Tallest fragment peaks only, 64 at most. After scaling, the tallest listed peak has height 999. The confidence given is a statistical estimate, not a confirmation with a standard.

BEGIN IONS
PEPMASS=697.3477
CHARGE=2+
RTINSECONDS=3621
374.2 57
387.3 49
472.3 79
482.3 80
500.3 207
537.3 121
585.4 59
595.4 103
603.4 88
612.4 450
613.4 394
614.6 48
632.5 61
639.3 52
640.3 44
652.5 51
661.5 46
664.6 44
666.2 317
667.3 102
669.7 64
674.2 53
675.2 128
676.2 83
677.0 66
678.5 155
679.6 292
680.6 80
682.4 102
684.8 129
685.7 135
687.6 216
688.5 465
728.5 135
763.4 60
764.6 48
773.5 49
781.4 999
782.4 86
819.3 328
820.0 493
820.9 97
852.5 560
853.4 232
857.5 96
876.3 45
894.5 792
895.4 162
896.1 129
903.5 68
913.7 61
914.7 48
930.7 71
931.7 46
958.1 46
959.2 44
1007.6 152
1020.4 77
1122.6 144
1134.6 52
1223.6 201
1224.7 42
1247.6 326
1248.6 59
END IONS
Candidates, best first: {"AVTDLLDEM[Dioxidation]NIK": 0.90}
Modified residues: dioxidation on M9 | Calculated monoisotopic mass: 1392.6806 Da | Matched intensity: 55% | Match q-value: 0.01 | Species: Clostridioides difficile | Observed mass: 1392.681 Da
Marked peaks:
m/z 374.2: y3
m/z 537.3: y4
m/z 666.2: y5
m/z 781.4: y6
m/z 894.5: y7
m/z 1007.6: y8
m/z 1122.6: y9
m/z 1223.6: y10
m/z 612.4: y10^2
m/z 387.3: b4
m/z 500.3: b5
m/z 728.5: b7
m/z 857.5: b8
m/z 1020.4: b9
m/z 1134.6: b10
m/z 1247.6: b11
m/z 763.4: y6-18
m/z 603.4: y10-18^2
m/z 482.3: b5-18
m/z 595.4: b6-18
m/z 472.3: a5
m/z 585.4: a6
m/z 688.5: precursor-18^2
m/z 667.3: y5 13C
m/z 782.4: y6 13C
m/z 895.4: y7 13C
m/z 1224.7: y10 13C
m/z 1248.6: b11 13C

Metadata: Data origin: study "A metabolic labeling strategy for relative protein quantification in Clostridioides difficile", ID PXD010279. Source species: Clostridioides difficile 630. The sample: strain: 630Δerm; material: cells; extract: cytosolic protein fraction; medium: brain heart infusion (BHI) complex medium; time: early stationary phase; internal standard: 15N-labelled cells grown on 15N-CDCM. Proteolytic enzyme: trypsin. Instrument = LTQ Orbitrap Velos; fragmentation = CID. Fragments were measured at unit resolution, so match them within 0.5 m/z.